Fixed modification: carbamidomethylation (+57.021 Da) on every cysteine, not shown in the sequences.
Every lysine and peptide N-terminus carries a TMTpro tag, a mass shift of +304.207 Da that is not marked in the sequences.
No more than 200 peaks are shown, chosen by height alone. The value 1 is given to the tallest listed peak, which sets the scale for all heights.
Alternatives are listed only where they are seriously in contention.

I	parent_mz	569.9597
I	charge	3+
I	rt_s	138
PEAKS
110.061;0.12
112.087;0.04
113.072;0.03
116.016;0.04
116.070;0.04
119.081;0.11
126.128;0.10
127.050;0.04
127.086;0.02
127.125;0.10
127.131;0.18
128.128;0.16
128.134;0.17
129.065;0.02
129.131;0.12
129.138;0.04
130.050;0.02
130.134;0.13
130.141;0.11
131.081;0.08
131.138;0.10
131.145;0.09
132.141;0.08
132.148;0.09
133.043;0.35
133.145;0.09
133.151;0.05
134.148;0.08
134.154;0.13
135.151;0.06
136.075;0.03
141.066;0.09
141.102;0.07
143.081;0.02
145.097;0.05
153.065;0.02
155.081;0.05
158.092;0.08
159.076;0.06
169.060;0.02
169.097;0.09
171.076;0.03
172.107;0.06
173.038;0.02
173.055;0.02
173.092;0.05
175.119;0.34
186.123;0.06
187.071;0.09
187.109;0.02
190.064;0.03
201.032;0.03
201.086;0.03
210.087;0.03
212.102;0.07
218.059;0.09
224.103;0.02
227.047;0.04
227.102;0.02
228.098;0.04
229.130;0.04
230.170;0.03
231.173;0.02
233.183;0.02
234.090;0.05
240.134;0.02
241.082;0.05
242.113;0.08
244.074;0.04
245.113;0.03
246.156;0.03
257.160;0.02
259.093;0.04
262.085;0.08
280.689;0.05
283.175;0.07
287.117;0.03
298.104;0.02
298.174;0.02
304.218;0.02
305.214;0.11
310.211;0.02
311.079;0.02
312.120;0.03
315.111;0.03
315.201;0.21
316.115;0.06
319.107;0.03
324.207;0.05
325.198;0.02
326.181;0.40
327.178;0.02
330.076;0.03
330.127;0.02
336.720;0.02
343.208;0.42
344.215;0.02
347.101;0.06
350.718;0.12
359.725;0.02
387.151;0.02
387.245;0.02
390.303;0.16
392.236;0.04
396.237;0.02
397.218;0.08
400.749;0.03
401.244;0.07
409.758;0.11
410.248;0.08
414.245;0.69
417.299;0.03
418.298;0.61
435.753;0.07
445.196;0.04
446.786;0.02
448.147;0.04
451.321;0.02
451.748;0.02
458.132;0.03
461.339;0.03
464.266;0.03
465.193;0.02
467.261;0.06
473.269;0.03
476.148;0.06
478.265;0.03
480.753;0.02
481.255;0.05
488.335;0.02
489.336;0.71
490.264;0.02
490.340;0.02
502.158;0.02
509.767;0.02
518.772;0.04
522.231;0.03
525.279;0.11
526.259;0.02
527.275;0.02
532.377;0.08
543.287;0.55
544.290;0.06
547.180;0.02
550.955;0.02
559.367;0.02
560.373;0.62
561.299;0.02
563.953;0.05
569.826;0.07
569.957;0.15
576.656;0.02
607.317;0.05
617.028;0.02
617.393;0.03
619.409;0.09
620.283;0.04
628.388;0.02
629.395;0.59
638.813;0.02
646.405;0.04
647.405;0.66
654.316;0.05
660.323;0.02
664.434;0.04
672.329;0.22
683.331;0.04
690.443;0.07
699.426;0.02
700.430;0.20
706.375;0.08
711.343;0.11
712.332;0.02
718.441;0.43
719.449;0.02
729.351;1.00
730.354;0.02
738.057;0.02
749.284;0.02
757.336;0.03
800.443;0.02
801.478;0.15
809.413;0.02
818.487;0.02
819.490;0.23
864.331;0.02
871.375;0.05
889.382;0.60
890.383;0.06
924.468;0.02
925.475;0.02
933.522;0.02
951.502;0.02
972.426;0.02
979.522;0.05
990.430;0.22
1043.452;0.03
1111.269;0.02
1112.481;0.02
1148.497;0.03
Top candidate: IAASATCGEEAPAR [99%]
Modified residues: only the fixed ones; Formula: C64[13C]7H119N19[15N]2O25S; Error: -0.6 ppm; Explained intensity: 80%; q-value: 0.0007; Observed mass: 1706.857 Da
Peak annotations: y7 at 729.351, b2 at 489.336, y4 at 414.245, b4 at 647.405, b3 at 560.373, b1 at 418.298, y8 at 889.382, b4-H2O at 629.395, y5 at 543.287, b5 at 718.441, y3 at 343.208, y3-NH3 at 326.181, C(cam) immonium at 133.043, y1 at 175.119, b6 at 819.490, y6 at 672.329, y9 at 990.430, b5-H2O at 700.430, tag reporter at 127.131, tag reporter at 128.134, tag reporter at 128.128, a1 at 390.303, p³⁺ at 569.957, b6-H2O at 801.478, tag reporter at 130.134, tag reporter at 134.154, tag reporter at 129.131, y7-H2O at 711.343, y5-H2O at 525.279, tag reporter at 130.141, intact tag at 305.214, tag reporter at 126.128, tag reporter at 131.138, tag reporter at 127.125, tag reporter at 133.145, tag reporter at 132.148, AS-H2O internal at 141.066, GE internal at 187.071, a4 at 619.409, AP internal at 169.097, tag reporter at 131.145, CG internal at 218.059, tag reporter at 134.148, AS-CO internal at 131.081, TC internal at 262.085, y4-NH3 at 397.218, y1-NH3 at 158.092, a3 at 532.377, tag reporter at 132.141, a5 at 690.443, AP-CO internal at 141.102, CGE internal at 347.101, AS internal at 159.076, GEE internal at 316.115, y5+i at 544.290, CGEE internal at 476.148, y8+i at 890.383, tag reporter at 135.151, y3²⁺ at 172.107, tag reporter at 133.151, y8-H2O at 871.375, AT-CO internal at 145.097, AT-H2O internal at 155.081, b7 at 979.522, AT internal at 173.092, EE-H2O internal at 241.082, TC-CO internal at 234.090, y6-H2O at 654.316, p-H2O³⁺ at 563.953, R-NH3 immonium at 112.087, EE internal at 259.093, y2-NH3 at 229.130, tag reporter at 129.138, TC-H2O internal at 244.074, TCGE internal at 448.147, y8²⁺ at 445.196, EEA-H2O internal at 312.120, TCG internal at 319.107, CG-CO internal at 190.064, a2 at 461.339, y10-H2O²⁺ at 522.231, EA internal at 201.086, y11 at 1148.497, y2 at 246.156, y10-H2O at 1043.452, y7+i at 730.354, APA internal at 240.134, y9-H2O at 972.426, GEEA internal at 387.151, y4-H2O at 396.237, EEA internal at 330.127, GE-H2O internal at 169.060, AA internal at 143.081, GEE-H2O internal at 298.104, y5-NH3 at 526.259, b5+i at 719.449, b2+i at 490.340, y3-H2O at 325.198, y3+i at 344.215

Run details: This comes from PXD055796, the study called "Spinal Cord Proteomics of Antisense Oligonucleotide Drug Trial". The biological material was derived from Homo sapiens. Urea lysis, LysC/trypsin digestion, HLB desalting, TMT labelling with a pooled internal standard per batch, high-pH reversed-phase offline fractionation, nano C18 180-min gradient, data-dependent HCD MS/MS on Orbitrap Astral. Sample conditions: run type: fraction series; material: spinal cord tissue; extract: high-pH reversed-phase peptide fraction; fraction: 56. Proteins were proteolysed with trypsin. Note that the data were acquired on Orbitrap Astral with HCD fragmentation.